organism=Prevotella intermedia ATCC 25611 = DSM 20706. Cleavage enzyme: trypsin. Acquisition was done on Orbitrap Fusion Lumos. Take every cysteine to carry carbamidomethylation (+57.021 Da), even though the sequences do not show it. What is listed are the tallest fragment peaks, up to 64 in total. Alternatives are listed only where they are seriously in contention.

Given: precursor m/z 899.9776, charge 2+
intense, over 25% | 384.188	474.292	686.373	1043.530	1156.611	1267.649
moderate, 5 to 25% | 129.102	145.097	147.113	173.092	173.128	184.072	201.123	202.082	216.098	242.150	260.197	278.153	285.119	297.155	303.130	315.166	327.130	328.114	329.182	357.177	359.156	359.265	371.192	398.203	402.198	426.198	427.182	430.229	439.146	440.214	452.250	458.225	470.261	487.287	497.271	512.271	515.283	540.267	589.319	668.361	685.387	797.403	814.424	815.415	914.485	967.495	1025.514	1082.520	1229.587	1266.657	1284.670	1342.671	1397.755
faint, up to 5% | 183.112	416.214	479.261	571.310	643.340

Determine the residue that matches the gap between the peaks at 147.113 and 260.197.
Here the gap is 113.084, a match for leucine or isoleucine (L/I) with its residue mass of 113.084.

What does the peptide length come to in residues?
Peptide length = 16 residues.

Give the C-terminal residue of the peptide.
K = lysine.

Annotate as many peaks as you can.
y1-H2O = 129.10, y1 = 147.11, a2 = 173.13, b2-H2O = 183.11, internal-NS-H2O = 184.07, b2 = 201.12, internal-NS = 202.08, internal-TN = 216.10, internal-IQ = 242.15, y2 = 260.20, internal-TNS-H2O = 285.12, b3-H2O = 297.16, internal-TNS = 303.13, b3 = 315.17, internal-PN(+0.98)D = 328.11, internal-SIQ = 329.18, y3 = 359.27, internal-QLE = 371.19, b4-H2O = 384.19, b4 = 402.20, internal-TNSI = 416.21, internal-PN(+0.98)DV = 427.18, internal-QLEV = 470.26, y4 = 474.29, a5 = 487.29, b5-H2O = 497.27, b5 = 515.28, internal-PN(+0.98)DVI = 540.27, y5-H2O = 571.31, y5 = 589.32, b6 = 643.34, y6-H2O = 668.36, y6 = 686.37, y7-H2O = 797.40, y7 = 815.42, y8 = 914.49, y9-H2O = 1025.51, y9 = 1043.53, y10 = 1156.61, y11-H2O = 1266.66, y11-NH3 = 1267.65, y11 = 1284.67, y12 = 1397.76

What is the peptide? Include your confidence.
1. VTNSIQLEVEPN(+0.98)DVIK (0.99)

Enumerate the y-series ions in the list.
y1, y2, y3, y4, y5, y6, y7, y8, y9, y10, y11 and y12.

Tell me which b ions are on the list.
b2, b3, b4, b5 and b6.

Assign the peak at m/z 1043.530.
The peak at m/z 1043.530 comes from y9, that is, the last 9 residues (EVEPNDVIK), charge 1+.

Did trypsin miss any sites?
None.